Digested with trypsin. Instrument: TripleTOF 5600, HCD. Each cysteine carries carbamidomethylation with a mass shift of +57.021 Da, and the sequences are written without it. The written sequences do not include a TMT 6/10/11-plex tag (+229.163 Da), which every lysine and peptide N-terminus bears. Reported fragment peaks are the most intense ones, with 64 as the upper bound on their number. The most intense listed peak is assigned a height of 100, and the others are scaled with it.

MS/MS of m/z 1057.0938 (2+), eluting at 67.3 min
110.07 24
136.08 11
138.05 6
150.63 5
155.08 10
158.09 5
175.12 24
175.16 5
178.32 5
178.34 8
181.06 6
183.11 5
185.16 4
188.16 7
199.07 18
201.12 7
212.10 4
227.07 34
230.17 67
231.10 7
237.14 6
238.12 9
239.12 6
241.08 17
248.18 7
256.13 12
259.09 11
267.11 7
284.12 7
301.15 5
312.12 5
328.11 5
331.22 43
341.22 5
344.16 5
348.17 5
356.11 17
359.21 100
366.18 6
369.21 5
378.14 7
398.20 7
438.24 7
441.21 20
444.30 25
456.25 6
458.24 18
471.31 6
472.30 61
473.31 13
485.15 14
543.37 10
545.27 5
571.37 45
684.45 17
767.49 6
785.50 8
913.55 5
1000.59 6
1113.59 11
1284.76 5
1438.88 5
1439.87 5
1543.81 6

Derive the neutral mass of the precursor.
Computed: 2112.173 Da. Method: (m/z − 1.00728) × 2.

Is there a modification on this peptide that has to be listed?
No modification to report.

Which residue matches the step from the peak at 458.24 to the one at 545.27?
The difference is 87.03, which corresponds to serine (S), residue mass 87.03.

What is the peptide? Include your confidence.
EIVLTQSPGTLSLSPGER, 99%

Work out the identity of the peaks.
  359.21 b1
  230.17 tag ion
  472.30 b2
  571.37 b3
  331.22 a1
  444.30 a2
  175.12 y1
  441.21 y4-17
  458.24 y4
  684.45 b4
  256.13 internal PGT
  1113.59 y11
  543.37 a3
  155.08 internal PG
  238.12 internal PGT-18
  785.50 b5
  284.12 internal PGE
  201.12 internal LS
  1000.59 b7
  767.49 b5-18
  456.25 internal PGTLS
  545.27 y5
  183.11 internal LS-18
  369.21 internal PGTL
  158.09 y1-17
  344.16 y3-17
  913.55 b6